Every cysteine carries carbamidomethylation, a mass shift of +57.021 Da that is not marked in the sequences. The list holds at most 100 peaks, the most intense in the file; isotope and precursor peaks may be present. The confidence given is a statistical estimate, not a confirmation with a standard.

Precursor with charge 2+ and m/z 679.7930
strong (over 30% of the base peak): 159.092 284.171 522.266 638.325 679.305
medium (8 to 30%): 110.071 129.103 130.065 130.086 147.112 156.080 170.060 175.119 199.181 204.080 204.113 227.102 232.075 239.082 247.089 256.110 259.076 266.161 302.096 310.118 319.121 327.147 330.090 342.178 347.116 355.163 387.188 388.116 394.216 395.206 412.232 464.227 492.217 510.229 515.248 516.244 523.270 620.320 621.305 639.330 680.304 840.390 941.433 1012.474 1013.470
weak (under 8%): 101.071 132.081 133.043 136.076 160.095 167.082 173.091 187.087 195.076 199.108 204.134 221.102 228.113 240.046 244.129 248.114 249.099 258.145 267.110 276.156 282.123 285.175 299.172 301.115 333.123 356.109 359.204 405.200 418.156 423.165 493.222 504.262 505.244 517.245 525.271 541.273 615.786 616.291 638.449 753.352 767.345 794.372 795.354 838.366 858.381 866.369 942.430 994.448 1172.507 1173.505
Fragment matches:
147.112 y1 +K
284.171 y2 +H
412.232 y3 +Q
541.273 y4 +E
638.325 y5 +P
753.352 y6 +D
840.390 y7 +S
941.433 y8 +T
1012.474 y9 +A
1172.507 y10 +C
347.116 b2 +WC
418.156 b3 +A
129.103 y1-H2O
130.086 y1-NH3
266.161 y2-H2O
395.206 y3-NH3
620.320 y5-H2O
621.305 y5-NH3
994.448 y9-H2O
319.121 a2
333.123 CAT internal
355.163 PEQ internal
492.217 PEQH internal
101.071 Q immonium
110.071 H immonium
133.043 C(cam) immonium
159.092 W immonium
160.095 W immonium M+1
285.175 y2 M+1
493.222 PEQH internal M+1
639.330 y5 M+1
942.430 y8 M+1
1013.470 y9 M+1
1173.505 y10 M+1
Putative peptide: WCATSDPEQHK, confident
Modifications: only the fixed ones | Theoretical neutral mass: 1357.5721 Da | Backbone bonds with an ion: 10 of 10 | Observed mass: 1357.571 Da

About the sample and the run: Which fragmentation method? HCD. The sample consists of synthetic peptides.